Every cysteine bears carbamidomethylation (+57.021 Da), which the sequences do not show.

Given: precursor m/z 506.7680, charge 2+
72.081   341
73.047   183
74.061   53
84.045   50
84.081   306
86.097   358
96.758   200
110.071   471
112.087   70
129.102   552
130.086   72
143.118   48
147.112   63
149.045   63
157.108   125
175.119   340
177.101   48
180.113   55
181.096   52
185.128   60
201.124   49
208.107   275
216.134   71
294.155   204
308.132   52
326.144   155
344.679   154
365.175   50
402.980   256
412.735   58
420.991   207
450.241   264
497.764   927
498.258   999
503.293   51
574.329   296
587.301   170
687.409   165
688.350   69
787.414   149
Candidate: QPVTHGFAR
Reliability: 0.99
Modifications: none
Elemental formula: C45H69N15O12
Monoisotopic mass: 1011.5250 Da
Precursor mass error: -3.5 ppm
Backbone bonds with an ion: 5 of 8
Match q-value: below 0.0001
Source protein: isoleucine--tRNA ligase (TRIADDRAFT_25814, B3RWY6)
Position in protein: 1043-1051
Residues whose order the peaks leave open: Q1-P2, G6-A8
Peak assignments: 72.081 imm V; 74.061 imm T; 84.045 imm Q-NH3; 110.071 imm H; 112.087 imm R-NH3; 157.108 y1-H2O; 175.119 y1; 201.124 internal VT; 208.107 b2-H2O; 294.155 y5++; 344.679 y6++; 450.241 y4; 497.764 prec-H2O++; 498.258 prec-NH3++; 587.301 y5; 688.350 y6; 787.414 y7
Looks chimeric with: TSHIAGGITR (2+, m/z 506.78): 326.144 b3; 503.293 y5; 574.329 y6; 687.409 y7

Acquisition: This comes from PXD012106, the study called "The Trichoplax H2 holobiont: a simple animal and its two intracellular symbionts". Sample from Trichoplax sp. H2. Conditions of this sample: material: whole animals. Digestion protease: trypsin. Acquisition details: instrument Q Exactive, fragmentation HCD.